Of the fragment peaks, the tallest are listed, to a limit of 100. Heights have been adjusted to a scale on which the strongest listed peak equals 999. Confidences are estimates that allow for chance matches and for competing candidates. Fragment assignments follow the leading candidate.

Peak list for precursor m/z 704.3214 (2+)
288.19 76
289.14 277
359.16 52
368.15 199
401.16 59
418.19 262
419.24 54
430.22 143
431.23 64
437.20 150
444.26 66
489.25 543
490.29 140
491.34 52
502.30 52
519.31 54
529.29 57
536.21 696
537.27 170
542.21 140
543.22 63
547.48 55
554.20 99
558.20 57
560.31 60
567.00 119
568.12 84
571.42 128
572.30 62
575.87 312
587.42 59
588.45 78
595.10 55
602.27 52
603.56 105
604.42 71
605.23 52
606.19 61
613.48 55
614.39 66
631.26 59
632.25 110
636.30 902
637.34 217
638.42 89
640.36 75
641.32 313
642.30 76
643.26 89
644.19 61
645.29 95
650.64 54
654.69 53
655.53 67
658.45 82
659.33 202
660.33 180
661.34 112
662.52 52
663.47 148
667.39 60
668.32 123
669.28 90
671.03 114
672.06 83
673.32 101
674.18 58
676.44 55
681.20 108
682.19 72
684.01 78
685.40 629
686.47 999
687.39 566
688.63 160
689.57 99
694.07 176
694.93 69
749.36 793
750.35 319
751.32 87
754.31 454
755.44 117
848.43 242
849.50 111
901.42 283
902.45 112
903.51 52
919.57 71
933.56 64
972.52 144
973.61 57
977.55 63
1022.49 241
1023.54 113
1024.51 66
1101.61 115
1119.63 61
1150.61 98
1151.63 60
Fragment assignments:
289.14 y2
368.15 b3-H2O
401.16 y3-NH3
418.19 y3
419.24 y3 iso1
489.25 y4
490.29 y4 iso1
542.21 b4-H2O
560.31 b4
575.87 y9^2+
636.30 y5
637.34 y5 iso1
641.32 b5-H2O
659.33 b5
749.36 y6
750.35 y6 iso1
754.31 b6-H2O
755.44 b6-H2O iso1
848.43 y7
849.50 y7 iso1
901.42 b7-H2O
902.45 b7-H2O iso1
972.52 b8-H2O
973.61 b8-H2O iso1
1022.49 y8
1023.54 y8 iso1
1119.63 b9
1150.61 y9
1151.63 y9 iso1
Putative IDs: {"EQQC[+71.0371]VIM[+15.9949]AENR": "90%"}
PTMs: propionamide on C4 and oxidation on M7
Formula: C55H94N18O21S2
Mass error: +0.0 ppm
Share of listed intensity explained: 45%
Bond coverage: 8 of 10
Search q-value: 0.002
Neutral mass: 1406.628 Da

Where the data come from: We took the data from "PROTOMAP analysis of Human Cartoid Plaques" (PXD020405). The sample was obtained from Homo sapiens. The study compares the proteome of ruptured (ulcerated) regions of human carotid atherosclerotic plaques with stable plaque tissue from the same specimens, using the PROTOMAP approach. Conditions of this sample: material: carotid atherosclerotic plaque tissue; clinical group: carotid atherosclerosis; method: SDS-PAGE in-gel tryptic digest, label-free LC-MS/MS; fraction: gel band 5. The proteins had been digested by trypsin. Fragmentation = CID. Fragment tolerance: 0.5 m/z.